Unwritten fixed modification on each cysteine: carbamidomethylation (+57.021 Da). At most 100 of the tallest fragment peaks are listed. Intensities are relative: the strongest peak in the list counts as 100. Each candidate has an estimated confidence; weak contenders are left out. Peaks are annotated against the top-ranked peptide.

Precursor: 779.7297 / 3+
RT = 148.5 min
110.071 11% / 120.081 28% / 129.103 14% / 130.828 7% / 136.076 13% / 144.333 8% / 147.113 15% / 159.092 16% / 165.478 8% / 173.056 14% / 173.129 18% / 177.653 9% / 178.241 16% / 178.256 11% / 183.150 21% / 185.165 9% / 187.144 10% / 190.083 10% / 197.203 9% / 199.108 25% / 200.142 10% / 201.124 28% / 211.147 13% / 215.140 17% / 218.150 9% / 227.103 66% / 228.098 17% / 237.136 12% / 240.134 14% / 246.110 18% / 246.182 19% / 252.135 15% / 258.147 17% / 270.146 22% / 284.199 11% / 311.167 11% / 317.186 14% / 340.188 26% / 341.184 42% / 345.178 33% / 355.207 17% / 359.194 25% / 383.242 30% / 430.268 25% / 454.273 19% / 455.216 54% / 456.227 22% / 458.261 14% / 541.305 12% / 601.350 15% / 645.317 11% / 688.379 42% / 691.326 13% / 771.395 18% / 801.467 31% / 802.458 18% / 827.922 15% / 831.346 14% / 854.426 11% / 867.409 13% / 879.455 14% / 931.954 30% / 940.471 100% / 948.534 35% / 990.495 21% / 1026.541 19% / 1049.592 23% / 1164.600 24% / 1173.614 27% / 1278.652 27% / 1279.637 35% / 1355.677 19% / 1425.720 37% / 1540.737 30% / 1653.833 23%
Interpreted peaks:
147.113 y1
246.182 y2
383.242 y3
454.273 y4
601.350 y5
688.379 y6
801.467 y7
948.534 y8
1049.592 y9
1164.600 y10
1278.652 y11
1425.720 y12
1540.737 y13
1653.833 y14
940.471 y16^2
201.124 b2
359.194 b4
458.261 b5
129.103 y1-H2O
931.954 y16-NH3^2
270.146 b3-H2O
341.184 b4-H2O
173.129 a2
430.268 a5
199.108 PE-CO internal
227.103 PE internal
228.098 SSA-H2O internal
237.136 HV internal
240.134 SAV-H2O internal
246.110 SSA internal
258.147 SAV internal
340.188 PEL internal
345.178 SSAV internal
455.216 PELD internal
110.071 H immonium
120.081 F immonium
Suggested sequence: LSSAVPELDFNDTFLSFAHVK
Reliability: 0.99
PTMs: none
Calculated mass: 2336.1689 Da
Explained intensity: 64%
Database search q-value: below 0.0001
Protein match: Intron-binding protein aquarius (emb-4, Q9U1Q7)
Residues: 716-736
Species: Caenorhabditis elegans

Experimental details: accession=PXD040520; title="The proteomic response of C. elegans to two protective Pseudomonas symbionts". Organism of origin: Caenorhabditis elegans. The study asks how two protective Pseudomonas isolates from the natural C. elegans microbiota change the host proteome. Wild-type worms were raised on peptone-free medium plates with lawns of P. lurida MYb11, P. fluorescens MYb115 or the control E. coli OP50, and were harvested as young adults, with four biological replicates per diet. Sample conditions: material: whole body; genotype: wild type; treatment: Escherichia coli OP50 (control); time: 12 h post L4 (young adult); medium: peptone-free medium plates. Protease for the digest: trypsin. Mass spectrometer: Orbitrap Fusion Lumos. Fragmentation method: HCD.